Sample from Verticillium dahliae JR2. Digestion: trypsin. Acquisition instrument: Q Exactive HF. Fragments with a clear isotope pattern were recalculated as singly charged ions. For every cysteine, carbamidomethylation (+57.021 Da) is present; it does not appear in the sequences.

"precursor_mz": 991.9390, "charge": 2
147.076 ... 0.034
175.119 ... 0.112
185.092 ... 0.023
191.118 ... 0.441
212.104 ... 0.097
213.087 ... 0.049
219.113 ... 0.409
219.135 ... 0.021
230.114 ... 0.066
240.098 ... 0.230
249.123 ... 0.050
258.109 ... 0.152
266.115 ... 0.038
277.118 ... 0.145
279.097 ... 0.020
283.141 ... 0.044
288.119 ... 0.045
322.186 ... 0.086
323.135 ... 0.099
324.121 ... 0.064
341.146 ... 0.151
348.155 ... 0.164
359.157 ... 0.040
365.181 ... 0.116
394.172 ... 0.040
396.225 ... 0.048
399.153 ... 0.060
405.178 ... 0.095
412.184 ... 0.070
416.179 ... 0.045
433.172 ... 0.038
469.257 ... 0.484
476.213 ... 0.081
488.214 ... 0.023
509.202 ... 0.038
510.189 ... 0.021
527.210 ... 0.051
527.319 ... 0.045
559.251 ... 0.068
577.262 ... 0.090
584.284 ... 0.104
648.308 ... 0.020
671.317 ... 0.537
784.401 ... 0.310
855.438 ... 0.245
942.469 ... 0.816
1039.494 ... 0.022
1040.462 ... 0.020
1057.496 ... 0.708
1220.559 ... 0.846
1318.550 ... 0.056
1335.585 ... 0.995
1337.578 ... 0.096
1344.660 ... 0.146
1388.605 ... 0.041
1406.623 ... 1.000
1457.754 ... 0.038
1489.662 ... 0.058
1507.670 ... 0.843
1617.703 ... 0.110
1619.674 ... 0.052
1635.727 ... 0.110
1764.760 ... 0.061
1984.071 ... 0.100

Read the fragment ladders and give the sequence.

Neutral precursor mass: 1981.863 Da, from m/z 991.9390 at charge 2+.

Start at 19.018 (water plus a proton) and follow the y series from the C-terminus:
y1 175.119: +156.101 = R
y2 322.186: +147.067 = F
y3 469.257: +147.071 = F
y4 584.284: +115.027 = D
y5 671.317: +87.033 = S
y6 784.401: +113.084 = L/I
y7 855.438: +71.037 = A
y8 942.469: +87.031 = S
y9 1057.496: +115.027 = D
y10 1220.559: +163.063 = Y
y11 1335.585: +115.026 = D
y12 1406.623: +71.038 = A
y13 1507.670: +101.047 = T
y14 1635.727: +128.057 = Q
y15 1764.760: +129.033 = E
MH+ minus the last y ion: 218.11 = a gap consistent with A + F

Series: b; read from: N-terminus; start: a proton (1.007):
b2 219.113: +218.106 = a gap consistent with A + F
b3 348.155: +129.042 = E
b4 476.213: +128.058 = Q
b5 577.262: +101.049 = T

Putting the steps together: {218.106}EQTADYDSALSDFFR. This is not a full sequence. Read L as L or I.

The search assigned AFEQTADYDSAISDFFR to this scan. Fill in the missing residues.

218.106: AF, 218.106 by calculation
Total: 1981.869 Da calculated, 1981.863 Da from the precursor.

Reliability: 99%
Ions assigned: y1+ (175.119) | a2+ (191.118) | QT-H2O internal (212.104) | b2+ (219.113) | QT internal (230.114) | EQ-H2O internal (240.098) | FE-CO internal (249.123) | EQ internal (258.109) | FE internal (277.118) | DY internal (279.097) | TAD internal (288.119) | y2+ (322.186) | EQT-H2O internal (341.146) | b3+ (348.155) | EQT internal (359.157) | FEQ internal (405.178) | QTAD internal (416.179) | y3+ (469.257) | b4+ (476.213) | b5-H2O+ (559.251) | b5+ (577.262) | y4+ (584.284) | y5+ (671.317) | y6+ (784.401) | y7+ (855.438) | y8+ (942.469) | y9-H2O+ (1039.494) | y9-NH3+ (1040.462) | y9+ (1057.496) | y10+ (1220.559) | y11-NH3+ (1318.550) | y11+ (1335.585) | y12-H2O+ (1388.605) | y12+ (1406.623) | y13-H2O+ (1489.662) | y13+ (1507.670) | y14+ (1635.727) | y15+ (1764.760)